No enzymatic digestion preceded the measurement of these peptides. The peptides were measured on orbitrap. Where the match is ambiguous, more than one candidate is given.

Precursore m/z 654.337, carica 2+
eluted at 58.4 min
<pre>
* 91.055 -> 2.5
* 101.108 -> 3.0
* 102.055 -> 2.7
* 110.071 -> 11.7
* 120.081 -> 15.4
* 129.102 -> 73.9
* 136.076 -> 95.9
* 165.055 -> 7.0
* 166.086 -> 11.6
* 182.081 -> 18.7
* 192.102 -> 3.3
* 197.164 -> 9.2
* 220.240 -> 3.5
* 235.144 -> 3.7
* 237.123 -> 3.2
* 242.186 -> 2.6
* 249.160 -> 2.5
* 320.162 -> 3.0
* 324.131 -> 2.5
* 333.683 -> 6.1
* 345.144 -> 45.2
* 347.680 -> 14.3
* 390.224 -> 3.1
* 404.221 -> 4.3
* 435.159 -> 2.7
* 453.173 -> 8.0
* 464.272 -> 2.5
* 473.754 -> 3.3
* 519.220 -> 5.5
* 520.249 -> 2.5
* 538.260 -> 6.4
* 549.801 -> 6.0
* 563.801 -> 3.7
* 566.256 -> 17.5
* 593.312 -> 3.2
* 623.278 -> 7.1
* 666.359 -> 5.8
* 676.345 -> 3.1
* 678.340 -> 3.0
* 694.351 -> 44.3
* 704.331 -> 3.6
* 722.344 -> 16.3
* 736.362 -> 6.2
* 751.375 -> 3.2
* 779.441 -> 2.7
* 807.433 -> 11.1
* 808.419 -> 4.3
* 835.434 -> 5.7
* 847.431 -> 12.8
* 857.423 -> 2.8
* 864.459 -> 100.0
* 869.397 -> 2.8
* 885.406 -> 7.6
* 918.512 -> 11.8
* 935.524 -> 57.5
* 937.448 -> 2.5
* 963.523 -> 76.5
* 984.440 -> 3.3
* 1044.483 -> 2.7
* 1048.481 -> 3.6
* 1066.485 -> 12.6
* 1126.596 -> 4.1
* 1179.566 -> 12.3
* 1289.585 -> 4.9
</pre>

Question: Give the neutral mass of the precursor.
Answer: The neutral mass is 1306.659 Da, from (m/z − 1.00728) × 2.

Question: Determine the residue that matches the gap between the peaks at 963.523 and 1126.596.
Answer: The difference is 163.073, which corresponds to tyrosine (Y), residue mass 163.063.

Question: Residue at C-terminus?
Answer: That is tyrosine (Y).

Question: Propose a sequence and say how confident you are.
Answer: KIEEGHIGVYY
Assignment confidence: 0.99
Other possibilities: none close

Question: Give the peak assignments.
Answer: 182.081 = y1, 345.144 = y2, 751.375 = y6, 937.448 = y8, 1066.485 = y9, 1179.566 = y10, 242.186 = b2, 694.351 = b6, 347.680 = b6^2, 807.433 = b7, 404.221 = b7^2, 864.459 = b8, 963.523 = b9, 1126.596 = b10, 563.801 = b10^2, 1048.481 = y9-18, 676.345 = b6-18, 847.431 = b8-17, 473.754 = b9-17^2, 101.108 = a1, 666.359 = a6, 779.441 = a7, 935.524 = a9, 320.162 = int(GVY), 324.131 = int(EGH), 453.173 = int(EEGH), 102.055 = Imm-E, 110.071 = Imm-H, 136.076 = Imm-Y

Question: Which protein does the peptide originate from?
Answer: Erlin-2 (ERLIN2, O94905), residues 25 to 35.

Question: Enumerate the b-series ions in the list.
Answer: b2, b6, b7, b8, b9 and b10.

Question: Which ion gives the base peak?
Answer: It is b8 at m/z 864.459: the first 8 residues (KIEEGHIG), charge 1+.

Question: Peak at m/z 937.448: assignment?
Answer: The signal at m/z 937.448 is annotated y8: the last 8 residues (EGHIGVYY), charge 1+.